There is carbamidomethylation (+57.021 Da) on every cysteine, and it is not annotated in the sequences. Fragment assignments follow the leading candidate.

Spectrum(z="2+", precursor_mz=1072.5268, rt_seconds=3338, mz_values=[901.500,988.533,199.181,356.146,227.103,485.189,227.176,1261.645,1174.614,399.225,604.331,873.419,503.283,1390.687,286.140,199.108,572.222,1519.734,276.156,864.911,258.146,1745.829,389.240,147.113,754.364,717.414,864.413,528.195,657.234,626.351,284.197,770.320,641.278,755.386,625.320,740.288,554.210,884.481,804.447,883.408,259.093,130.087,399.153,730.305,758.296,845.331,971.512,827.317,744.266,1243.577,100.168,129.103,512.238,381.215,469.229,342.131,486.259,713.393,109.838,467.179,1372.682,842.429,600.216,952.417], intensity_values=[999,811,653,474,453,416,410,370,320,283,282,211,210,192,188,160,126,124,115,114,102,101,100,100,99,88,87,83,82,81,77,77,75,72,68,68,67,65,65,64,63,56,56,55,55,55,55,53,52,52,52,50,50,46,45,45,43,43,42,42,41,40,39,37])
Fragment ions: {"147.113": "y1", "276.156": "y2", "389.240": "y3", "503.283": "y4", "604.331": "y5", "717.414": "y6", "804.447": "y7", "901.500": "y8", "988.533": "y9", "1174.614": "y10", "1261.645": "y11", "1390.687": "y12", "1519.734": "y13", "1745.829": "y15", "873.419": "y15(2+)", "227.176": "b2", "284.197": "b3", "399.225": "b4", "625.320": "b6", "754.364": "b7", "883.408": "b8", "129.103": "y1-H2O", "130.087": "y1-NH3", "258.146": "y2-H2O", "486.259": "y4-NH3", "884.481": "y8-NH3", "971.512": "y9-NH3", "1372.682": "y12-H2O", "864.413": "y15-H2O(2+)", "864.911": "y15-NH3(2+)", "381.215": "b4-H2O", "199.181": "a2", "199.108": "int(PE-CO)", "227.103": "int(PE)", "259.093": "int(EE)", "286.140": "int(LGD)", "342.131": "int(DPE)", "356.146": "int(PEE)", "399.153": "int(GDPE)", "485.189": "int(PEEE)", "572.222": "int(PEEES)", "626.351": "int(PSLTNL)", "758.296": "int(PEEESW)"}
Proposed sequence: ILGDPEEESWSPSLTNLEK, very high
Modifications: none; Matched intensity: 88%; Cleavages seen: 16 of 18; Protein match: Chromobox protein homolog 8 (CBX8, Q9HC52); Location: 342-360; Stretches of unproven order: P5-E6

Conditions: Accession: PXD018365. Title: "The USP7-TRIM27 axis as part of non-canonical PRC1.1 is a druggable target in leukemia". The specimen is from Homo sapiens. Sample details: strain: K562; genotype: expressing GFP-RING1B; treatment: vehicle (DMSO); extract: GFP-Trap pull-down. Protease used: trypsin. The fragmentation method was HCD, and the measurements were made on Q Exactive.